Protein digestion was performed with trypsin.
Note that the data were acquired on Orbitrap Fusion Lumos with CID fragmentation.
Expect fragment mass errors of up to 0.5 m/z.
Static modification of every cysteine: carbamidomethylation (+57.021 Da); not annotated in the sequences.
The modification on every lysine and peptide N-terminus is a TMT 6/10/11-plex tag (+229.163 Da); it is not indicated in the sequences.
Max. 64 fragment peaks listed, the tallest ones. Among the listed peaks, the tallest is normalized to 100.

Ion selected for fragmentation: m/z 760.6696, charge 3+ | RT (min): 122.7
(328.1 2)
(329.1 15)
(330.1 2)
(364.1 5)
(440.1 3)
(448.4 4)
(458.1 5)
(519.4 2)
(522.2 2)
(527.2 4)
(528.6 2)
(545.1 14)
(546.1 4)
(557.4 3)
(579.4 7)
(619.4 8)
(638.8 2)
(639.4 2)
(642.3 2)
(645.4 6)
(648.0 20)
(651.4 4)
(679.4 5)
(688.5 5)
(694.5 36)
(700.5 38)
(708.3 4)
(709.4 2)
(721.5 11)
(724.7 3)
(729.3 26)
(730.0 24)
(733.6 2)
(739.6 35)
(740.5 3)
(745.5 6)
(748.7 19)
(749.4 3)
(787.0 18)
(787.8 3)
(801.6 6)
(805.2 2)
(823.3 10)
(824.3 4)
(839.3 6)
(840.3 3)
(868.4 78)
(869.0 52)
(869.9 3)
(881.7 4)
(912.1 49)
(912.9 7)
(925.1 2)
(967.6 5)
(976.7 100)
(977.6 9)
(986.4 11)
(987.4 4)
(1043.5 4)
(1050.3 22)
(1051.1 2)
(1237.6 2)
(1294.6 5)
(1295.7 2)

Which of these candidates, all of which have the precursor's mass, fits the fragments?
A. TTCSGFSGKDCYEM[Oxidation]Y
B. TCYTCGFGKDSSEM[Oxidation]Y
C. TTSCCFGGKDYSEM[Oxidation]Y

C.

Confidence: 99%
Peak annotations: 329.1 y(2), 458.1 y(3), 545.1 y(4), 708.3 y(5), 823.3 y(6), 1237.6 y(8), 619.4 y(8)++, 1294.6 y(9), 648.0 y(9)++, 721.5 y(10)++, 925.1 y(13)++, 519.4 b(3), 679.4 b(4), 839.3 b(5), 986.4 b(6), 1043.5 b(7), 522.2 b(7)++, 729.3 b(9)++, 787.0 b(10)++, 868.4 b(11)++, 912.1 b(12)++, 976.7 b(13)++, 1050.3 b(14)++, 440.1 y(3)-H2O, 527.2 y(4)-H2O, 805.2 y(6)-H2O, 546.1 y(4) iso1, 709.4 y(5) iso1, 824.3 y(6) iso1, 840.3 b(5) iso1, 987.4 b(6) iso1, 1295.7 y(9) iso1